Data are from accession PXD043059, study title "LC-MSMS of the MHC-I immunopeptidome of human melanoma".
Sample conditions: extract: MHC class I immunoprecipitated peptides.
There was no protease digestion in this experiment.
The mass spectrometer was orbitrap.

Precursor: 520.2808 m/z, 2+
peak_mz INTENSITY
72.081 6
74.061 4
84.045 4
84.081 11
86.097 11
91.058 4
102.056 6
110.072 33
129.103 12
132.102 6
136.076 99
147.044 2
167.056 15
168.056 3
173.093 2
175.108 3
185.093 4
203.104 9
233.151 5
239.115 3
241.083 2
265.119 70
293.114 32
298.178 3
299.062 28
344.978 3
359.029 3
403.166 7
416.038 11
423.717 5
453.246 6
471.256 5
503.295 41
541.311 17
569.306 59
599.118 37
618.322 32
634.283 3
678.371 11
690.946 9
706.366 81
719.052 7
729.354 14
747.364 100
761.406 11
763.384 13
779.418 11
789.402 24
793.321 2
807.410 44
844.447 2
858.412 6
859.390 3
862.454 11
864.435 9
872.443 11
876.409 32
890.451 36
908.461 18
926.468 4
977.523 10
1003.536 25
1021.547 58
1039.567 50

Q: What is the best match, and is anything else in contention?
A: RESPVHTTI
Match confidence: 98%

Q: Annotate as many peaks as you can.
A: 72.081 = immonium V | 74.061 = immonium T | 84.045 = immonium E-H2O | 86.097 = immonium L/I | 102.056 = immonium E | 110.072 = immonium H | 132.102 = y1 | 233.151 = y2 | 453.246 = y4-H2O | 471.256 = y4 | 541.311 = a5 | 569.306 = b5 | 678.371 = a6 | 706.366 = b6 | 779.418 = a7 | 789.402 = b7-H2O | 807.410 = b7 | 890.451 = b8-H2O | 908.461 = b8
Apparently also in the isolation window: YEEDGSRAI (2+), giving 293.114 = b2 | 503.295 = y5 | 618.322 = y6 | 747.364 = y7 | 876.409 = y8